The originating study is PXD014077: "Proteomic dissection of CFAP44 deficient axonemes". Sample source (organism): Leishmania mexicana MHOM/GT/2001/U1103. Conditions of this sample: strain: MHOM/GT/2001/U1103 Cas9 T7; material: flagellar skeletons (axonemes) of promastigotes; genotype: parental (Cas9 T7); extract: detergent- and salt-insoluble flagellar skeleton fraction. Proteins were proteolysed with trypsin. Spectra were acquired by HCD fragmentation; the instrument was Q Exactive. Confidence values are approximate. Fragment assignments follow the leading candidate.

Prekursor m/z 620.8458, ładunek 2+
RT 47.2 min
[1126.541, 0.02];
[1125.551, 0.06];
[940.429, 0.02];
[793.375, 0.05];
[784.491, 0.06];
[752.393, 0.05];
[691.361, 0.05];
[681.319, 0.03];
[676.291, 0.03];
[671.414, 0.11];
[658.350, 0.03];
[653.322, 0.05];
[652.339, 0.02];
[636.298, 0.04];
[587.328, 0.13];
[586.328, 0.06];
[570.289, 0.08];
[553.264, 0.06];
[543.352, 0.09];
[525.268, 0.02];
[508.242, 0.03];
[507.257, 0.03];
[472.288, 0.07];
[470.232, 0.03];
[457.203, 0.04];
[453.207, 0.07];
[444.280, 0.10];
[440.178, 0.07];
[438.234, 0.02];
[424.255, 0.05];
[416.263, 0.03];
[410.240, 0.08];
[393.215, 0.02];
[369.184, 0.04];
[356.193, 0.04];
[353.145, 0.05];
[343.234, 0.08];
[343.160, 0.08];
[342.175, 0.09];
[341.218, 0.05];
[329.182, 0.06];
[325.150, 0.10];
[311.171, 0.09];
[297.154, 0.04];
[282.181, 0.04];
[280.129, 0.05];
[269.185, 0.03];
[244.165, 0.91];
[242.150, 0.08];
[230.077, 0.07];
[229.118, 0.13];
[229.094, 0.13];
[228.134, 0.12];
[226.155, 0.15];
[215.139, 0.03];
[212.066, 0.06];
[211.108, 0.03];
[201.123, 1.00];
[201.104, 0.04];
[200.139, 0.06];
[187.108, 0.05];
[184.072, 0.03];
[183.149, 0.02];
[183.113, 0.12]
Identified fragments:
244.165	y2 +PK
343.234	y3 +V
444.280	y4 +T
543.352	y5 +V
671.414	y6 +Q
784.491	y7 +L
229.118	b2 +DL
343.160	b3 +N
457.203	b4 +N
570.289	b5 +L
226.155	y2-H2O
211.108	b2-H2O
325.150	b3-H2O
440.178	b4-NH3
553.264	b5-NH3
681.319	b6-NH3
201.123	a2
200.139	internal LN-CO
228.134	internal LN
229.094	internal NN
242.150	internal LQ
311.171	internal QVT-H2O
329.182	internal QVT
341.218	internal LQV
342.175	internal LNN
356.193	internal NLQ
470.232	internal NNLQ
Hits: {"DLNNLQVTVPK": "90%"}
Chemical formula: C54H93N15O18; Precursor error: -4.2 ppm; Explained intensity: 70%; Cleavages seen: 8 of 10; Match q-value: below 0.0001; Neutral mass: 1239.677 Da